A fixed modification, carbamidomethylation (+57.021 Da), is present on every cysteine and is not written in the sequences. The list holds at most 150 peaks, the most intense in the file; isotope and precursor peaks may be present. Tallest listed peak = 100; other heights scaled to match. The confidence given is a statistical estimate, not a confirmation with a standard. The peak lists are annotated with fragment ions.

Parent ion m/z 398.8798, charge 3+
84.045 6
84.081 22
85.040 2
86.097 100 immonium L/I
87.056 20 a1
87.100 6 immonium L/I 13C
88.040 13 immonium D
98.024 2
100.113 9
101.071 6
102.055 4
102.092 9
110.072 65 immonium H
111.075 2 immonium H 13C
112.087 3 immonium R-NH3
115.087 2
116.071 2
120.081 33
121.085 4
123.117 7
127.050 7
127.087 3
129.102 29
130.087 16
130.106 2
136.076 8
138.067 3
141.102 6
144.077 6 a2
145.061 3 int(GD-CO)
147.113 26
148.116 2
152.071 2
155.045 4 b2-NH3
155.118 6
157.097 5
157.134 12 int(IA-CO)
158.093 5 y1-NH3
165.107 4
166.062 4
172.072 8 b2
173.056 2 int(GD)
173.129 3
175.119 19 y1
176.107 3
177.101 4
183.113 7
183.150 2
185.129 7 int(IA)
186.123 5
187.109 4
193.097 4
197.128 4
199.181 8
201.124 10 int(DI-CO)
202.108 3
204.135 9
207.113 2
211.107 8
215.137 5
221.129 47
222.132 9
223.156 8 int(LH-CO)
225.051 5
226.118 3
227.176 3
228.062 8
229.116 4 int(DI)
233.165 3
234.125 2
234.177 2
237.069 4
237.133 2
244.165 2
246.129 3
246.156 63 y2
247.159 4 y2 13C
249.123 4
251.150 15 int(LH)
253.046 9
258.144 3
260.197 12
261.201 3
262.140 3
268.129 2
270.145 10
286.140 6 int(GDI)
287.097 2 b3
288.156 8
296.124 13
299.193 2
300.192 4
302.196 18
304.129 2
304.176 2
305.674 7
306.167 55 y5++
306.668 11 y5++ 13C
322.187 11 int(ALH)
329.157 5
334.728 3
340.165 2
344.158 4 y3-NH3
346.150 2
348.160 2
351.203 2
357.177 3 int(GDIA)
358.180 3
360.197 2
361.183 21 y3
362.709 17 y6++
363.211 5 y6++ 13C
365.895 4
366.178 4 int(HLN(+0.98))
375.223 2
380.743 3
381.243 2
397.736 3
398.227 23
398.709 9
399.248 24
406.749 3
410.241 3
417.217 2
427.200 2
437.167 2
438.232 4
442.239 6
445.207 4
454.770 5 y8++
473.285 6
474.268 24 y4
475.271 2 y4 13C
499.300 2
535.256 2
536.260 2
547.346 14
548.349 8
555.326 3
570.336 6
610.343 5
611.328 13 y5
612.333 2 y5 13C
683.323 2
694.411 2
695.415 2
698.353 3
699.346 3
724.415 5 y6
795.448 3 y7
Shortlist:
  NGDIALHLN(+0.98)AR | 99%
Molecular formula: C50H83N17O17
Calculated mass: 1193.6153 Da
Share of listed intensity explained: 46%
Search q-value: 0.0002
From protein: 32 kDa GBP (lec-2, Q20684)
Species: Caenorhabditis elegans
Order not fixed by the main ion series: N1-G2

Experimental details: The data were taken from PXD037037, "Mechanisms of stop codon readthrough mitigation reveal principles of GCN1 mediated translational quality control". The study covers Caenorhabditis elegans and Homo sapiens. Protease used: trypsin. For these measurements the instrument was Q Exactive HF and fragmentation was done by HCD.